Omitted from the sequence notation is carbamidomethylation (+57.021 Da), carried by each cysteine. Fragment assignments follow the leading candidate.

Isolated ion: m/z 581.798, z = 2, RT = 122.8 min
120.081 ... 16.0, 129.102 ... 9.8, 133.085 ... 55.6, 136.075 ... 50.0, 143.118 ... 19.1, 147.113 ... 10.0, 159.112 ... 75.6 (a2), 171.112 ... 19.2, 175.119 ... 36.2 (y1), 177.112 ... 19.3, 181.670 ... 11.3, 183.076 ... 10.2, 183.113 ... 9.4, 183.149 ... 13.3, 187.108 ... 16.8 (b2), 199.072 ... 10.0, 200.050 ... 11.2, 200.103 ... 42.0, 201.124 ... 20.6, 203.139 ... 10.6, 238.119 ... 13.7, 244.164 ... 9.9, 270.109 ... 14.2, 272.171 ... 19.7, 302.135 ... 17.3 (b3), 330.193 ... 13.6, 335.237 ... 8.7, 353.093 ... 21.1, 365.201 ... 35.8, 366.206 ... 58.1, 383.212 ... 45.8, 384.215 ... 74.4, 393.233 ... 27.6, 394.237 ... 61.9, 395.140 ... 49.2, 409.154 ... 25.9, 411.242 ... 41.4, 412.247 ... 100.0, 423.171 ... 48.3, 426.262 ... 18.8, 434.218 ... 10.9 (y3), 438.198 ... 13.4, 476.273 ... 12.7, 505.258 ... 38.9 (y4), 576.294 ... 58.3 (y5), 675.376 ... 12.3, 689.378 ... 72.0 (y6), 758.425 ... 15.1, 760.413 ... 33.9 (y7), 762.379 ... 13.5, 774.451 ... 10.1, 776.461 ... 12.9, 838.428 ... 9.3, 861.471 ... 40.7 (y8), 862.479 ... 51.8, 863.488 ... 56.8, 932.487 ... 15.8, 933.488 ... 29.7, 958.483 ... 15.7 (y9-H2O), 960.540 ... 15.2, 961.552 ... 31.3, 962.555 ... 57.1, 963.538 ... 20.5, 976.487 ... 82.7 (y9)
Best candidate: SVDTALAAMQR (prob. 0.99)
PTMs: none
Chemical formula: C47H83N15O17S
Monoisotopic mass: 1161.5812 Da
Matched intensity: 26%
Cleavages seen: 8 of 10
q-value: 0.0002
Source protein: Probable conserved membrane protein (Rv0012, L0T243)
Neutral mass: 1161.581 Da
Order not fixed by the main ion series: S1-V2, M9-Q10

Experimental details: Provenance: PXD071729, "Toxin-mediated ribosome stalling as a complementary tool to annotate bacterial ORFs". Source species: Mycobacterium tuberculosis H37Rv. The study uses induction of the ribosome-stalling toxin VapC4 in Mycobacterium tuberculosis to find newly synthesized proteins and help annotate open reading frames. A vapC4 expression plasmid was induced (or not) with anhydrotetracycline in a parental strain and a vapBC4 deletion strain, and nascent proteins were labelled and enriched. Proteolytic enzyme: trypsin. Spectrometer: Orbitrap Eclipse.